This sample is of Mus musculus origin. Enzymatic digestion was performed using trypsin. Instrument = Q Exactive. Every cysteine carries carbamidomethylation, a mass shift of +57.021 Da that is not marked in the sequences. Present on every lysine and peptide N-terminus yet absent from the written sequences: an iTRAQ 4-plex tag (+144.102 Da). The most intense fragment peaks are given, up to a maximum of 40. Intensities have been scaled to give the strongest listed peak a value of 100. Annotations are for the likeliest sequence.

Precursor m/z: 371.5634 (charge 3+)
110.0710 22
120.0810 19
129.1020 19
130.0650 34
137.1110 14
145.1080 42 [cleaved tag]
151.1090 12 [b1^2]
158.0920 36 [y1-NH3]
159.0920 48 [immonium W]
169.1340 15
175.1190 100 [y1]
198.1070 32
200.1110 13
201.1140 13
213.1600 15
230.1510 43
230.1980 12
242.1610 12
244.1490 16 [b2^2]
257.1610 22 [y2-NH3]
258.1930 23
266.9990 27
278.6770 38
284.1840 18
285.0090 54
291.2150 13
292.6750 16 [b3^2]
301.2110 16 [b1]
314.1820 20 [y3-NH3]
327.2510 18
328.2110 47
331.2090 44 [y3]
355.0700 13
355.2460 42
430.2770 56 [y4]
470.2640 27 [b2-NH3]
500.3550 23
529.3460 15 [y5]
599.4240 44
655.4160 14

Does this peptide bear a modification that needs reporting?
No, there is none to report.

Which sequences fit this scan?
RWPVVGVR (confident, 99%)